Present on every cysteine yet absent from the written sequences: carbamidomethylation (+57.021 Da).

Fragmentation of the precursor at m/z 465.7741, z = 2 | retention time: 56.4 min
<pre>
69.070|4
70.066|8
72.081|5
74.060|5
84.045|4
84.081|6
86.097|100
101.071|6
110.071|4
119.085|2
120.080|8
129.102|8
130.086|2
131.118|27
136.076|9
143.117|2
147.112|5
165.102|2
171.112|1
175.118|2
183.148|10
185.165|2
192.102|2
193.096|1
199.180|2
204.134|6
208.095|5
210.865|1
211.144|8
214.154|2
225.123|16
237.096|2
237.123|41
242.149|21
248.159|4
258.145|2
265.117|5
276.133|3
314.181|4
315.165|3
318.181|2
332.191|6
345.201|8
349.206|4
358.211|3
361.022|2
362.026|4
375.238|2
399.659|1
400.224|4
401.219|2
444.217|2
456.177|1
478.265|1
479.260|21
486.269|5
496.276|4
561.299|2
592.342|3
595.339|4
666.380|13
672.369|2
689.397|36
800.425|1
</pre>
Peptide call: IQPIFQGK 0.99
Modified residues: none
Elemental formula: C44H71N11O11
Calculated mass: 929.5335 Da
Cleavages seen: 6 of 7
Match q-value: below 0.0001
Protein: Ornithine carbamoyltransferase, catabolic (arcB, A0ABM5LUQ2)
Species: Bacillus atrophaeus
Labelled peaks: 86.097 = imm(L/I), 689.397 = y(6), 479.260 = y(4), 242.149 = b(2), 225.123 = b(2)-NH3, 183.148 = internal PI-CO, 211.144 = internal PI, 345.201 = y(6)++, 70.066 = imm(P), 120.080 = imm(F), 129.102 = y(1)-H2O, 101.071 = imm(Q), 332.191 = y(3), 204.134 = y(2), 84.081 = imm(K-NH3), 486.269 = internal QPIF, 147.112 = y(1), 314.181 = y(3)-H2O, 84.045 = imm(Q-NH3), 358.211 = internal PIF, 592.342 = y(5), 315.165 = y(3)-NH3, 276.133 = internal FQ, 214.154 = a(2), 130.086 = y(1)-NH3, 672.369 = y(6)-NH3, 800.425 = y(7)-NH3
Probably mixed in: TYAVFTTK (2+, m/z 465.75): 248.159 = y(2), 265.117 = b(2), 349.206 = y(3), 496.276 = y(4), 595.339 = y(5), 666.380 = y(6)

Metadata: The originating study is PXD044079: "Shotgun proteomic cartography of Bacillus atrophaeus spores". In terms of species, the sample is from Bacillus atrophaeus ATCC 9372. Conditions of this sample: strain: ATCC 9372; material: spores; extract: SDS-PAGE single band, trypsin digest. The proteins were cleaved with trypsin. Acquired on Q Exactive HF.